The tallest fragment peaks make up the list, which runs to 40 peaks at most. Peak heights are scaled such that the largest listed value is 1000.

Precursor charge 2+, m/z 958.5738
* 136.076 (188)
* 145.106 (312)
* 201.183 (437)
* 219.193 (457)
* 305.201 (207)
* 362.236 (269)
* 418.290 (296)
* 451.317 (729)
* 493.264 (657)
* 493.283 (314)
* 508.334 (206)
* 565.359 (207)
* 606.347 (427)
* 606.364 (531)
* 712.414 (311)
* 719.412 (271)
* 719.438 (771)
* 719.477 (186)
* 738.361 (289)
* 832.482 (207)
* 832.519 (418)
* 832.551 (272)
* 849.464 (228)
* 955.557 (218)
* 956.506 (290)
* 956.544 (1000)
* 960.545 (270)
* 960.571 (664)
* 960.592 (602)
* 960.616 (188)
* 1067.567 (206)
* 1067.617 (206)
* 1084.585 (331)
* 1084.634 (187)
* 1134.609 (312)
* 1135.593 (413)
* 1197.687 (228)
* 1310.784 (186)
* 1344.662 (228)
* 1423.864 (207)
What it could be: {"[iTRAQ8plex]-GMILIQPFFGGK[iTRAQ8plex]": 0.99}
Elemental formula: C77[13C]14H146N20[15N]2O20S; Monoisotopic mass: 1915.1215 Da; Precursor error: +6.0 ppm; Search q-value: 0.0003; Observed mass: 1915.133 Da; Order not shown by the fragments: P7-F9
Matched peaks: b1 = 362.236; y1 = 451.317; b2 = 493.283; y2 = 508.334; y3 = 565.359; b3 = 606.364; b4 = 719.438; b5 = 832.519; y6 = 956.544; b6 = 960.592; y7-NH3 = 1067.567; y8 = 1197.687; y9 = 1310.784; y10 = 1423.864

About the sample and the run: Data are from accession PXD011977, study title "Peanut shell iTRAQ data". Taxonomy: Arachis hypogaea. Sample details: run type: fraction series; material: shell; extract: high-pH reversed-phase peptide fraction; itraq channels: mixed treatment conditions. Digestion enzyme: trypsin. Data were collected on TripleTOF 5600.